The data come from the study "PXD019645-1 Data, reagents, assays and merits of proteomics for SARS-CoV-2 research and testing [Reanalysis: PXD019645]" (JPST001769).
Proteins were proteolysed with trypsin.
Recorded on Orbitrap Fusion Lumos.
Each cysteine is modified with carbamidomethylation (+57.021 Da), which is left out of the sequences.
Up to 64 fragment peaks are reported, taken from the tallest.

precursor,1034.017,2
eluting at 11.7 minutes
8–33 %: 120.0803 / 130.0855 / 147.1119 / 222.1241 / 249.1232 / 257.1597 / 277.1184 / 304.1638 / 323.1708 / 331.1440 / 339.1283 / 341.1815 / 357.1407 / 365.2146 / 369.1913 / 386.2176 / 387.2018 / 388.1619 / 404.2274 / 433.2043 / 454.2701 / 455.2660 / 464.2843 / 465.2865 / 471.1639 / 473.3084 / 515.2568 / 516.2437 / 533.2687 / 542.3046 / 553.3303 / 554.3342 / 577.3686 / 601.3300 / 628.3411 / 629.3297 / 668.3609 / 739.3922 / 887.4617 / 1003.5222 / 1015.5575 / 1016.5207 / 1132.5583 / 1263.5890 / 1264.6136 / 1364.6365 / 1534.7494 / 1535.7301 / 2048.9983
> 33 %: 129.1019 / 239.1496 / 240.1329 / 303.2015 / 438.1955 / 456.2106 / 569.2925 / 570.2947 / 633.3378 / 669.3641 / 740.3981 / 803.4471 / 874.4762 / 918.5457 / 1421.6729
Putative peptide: QKFEIGTMEEAGICGLGVK (near certain)
Mods: only the fixed ones; Molecular formula: C89H147N23O29S2; Bonds covered: 14 of 18; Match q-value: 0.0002; Observed mass: 2066.019 Da
Peak assignments: {"1421.67": "y14", "239.15": "b2-H2O", "633.34": "y6", "129.10": "y1-H2O", "240.13": "b2-NH3", "803.45": "y8", "874.48": "y9", "303.20": "y3", "1003.52": "y10", "404.23": "b3", "516.24": "b4-NH3", "473.31": "y5", "1132.56": "y11", "277.12": "int FE", "387.20": "b3-NH3", "147.11": "y1", "533.27": "b4", "515.26": "b4-H2O", "1263.59": "y12", "628.34": "b5-H2O", "1534.75": "y15", "1364.64": "y13", "629.33": "b5-NH3", "120.08": "imm F", "249.12": "int FE-CO", "130.09": "y1-NH3", "388.16": "int GICG", "386.22": "b3-H2O", "331.14": "int GIC", "257.16": "b2"}